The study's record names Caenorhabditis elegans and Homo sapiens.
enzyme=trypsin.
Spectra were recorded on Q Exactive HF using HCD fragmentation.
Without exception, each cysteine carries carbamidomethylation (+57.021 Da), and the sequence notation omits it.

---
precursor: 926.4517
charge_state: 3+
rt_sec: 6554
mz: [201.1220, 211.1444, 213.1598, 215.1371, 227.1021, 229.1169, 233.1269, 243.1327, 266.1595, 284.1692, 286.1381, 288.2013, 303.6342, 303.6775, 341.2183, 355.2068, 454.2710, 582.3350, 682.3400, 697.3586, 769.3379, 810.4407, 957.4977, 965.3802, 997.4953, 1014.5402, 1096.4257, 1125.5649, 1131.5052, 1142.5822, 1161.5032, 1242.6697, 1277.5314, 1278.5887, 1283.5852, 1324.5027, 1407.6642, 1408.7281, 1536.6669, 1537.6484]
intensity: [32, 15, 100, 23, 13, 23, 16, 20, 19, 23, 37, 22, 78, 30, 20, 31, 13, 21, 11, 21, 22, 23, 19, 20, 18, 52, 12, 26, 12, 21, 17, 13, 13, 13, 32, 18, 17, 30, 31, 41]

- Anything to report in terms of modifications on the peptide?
  The answer is no.

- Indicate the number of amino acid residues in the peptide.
  Peptide length = 24 residues.

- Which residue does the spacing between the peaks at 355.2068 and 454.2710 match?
  The difference is 99.0642, which corresponds to valine (V), residue mass 99.0684.

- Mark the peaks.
  213.1598	b2
1014.5402	y9
201.1220	int(VE-CO)
1536.6669	b13
355.2068	y3
1125.5649	y10-NH3
810.4407	y7
284.1692	y2
229.1169	int(VE)
582.3350	y5
1142.5822	y10
697.3586	y6
266.1595	y2-H2O
957.4977	y8
997.4953	y9-NH3
1407.6642	b12
454.2710	y4
1278.5887	b11
1131.5052	b10

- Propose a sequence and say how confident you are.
  LVVEMGGRCEFEEVQGFLDQVAHK - 99%

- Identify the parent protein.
  Large ribosomal subunit protein uL16m (MRPL16, Q9NX20, Homo sapiens), residues 159 to 182.